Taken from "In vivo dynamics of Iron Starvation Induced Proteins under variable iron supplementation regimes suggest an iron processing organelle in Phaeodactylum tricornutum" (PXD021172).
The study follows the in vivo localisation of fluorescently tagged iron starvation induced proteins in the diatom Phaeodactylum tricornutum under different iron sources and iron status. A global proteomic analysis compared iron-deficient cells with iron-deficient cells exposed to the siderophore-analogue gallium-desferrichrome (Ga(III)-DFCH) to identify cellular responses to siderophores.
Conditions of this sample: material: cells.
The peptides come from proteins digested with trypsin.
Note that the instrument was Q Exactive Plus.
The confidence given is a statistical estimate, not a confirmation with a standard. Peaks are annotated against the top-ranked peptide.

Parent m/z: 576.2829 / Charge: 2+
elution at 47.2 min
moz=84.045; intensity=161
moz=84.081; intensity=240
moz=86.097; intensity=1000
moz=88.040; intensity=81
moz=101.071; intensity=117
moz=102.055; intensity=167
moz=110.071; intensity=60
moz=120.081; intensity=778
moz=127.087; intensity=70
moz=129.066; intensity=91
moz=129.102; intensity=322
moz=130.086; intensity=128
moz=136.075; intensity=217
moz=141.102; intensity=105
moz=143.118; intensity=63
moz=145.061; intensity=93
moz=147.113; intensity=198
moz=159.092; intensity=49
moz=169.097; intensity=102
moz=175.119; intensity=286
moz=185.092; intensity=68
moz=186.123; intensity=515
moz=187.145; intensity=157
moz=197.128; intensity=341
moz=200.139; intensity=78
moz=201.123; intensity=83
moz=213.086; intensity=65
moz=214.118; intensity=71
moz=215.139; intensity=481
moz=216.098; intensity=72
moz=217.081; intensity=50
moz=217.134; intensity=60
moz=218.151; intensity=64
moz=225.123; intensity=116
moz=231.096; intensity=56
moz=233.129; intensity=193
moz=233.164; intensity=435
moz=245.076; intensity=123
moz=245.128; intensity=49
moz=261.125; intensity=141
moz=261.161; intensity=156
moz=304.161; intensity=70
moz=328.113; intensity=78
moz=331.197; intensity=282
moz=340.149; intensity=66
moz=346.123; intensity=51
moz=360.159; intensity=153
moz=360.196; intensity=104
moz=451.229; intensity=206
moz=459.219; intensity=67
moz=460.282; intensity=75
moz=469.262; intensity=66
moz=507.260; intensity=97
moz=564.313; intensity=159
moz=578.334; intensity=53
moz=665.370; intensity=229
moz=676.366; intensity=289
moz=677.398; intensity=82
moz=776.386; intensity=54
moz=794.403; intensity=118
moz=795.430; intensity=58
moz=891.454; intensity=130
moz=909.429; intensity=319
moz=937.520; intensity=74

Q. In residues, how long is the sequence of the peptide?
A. 9 amino acid residues.

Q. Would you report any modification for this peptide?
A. None.

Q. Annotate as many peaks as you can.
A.
175.12,y1 +R
304.16,y2 +E
451.23,y3 +F
564.31,y4 +L
794.40,y6 +ET
909.43,y7 +D
776.39,y6-H2O
225.12,b2-H2O
340.15,b3-H2O
102.06,a1
215.14,a2
328.11,int DET-H2O
346.12,int DET
84.05,Imm-E-H2O
86.10,Imm-L/I
88.04,Imm-D
120.08,Imm-F

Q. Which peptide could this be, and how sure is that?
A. EIDETLFER - near certain, 99%

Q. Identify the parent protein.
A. Uncharacterized protein (PTTT1_LOCUS5217, A0A8J9SNP7), residues 137 to 145.

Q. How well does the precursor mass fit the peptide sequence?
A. That is an error of +0.5 ppm, since the calculated m/z is 576.2826.

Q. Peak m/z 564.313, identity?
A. At m/z 564.313 the ion is y4, which denotes the last 4 residues (LFER), charge 1+.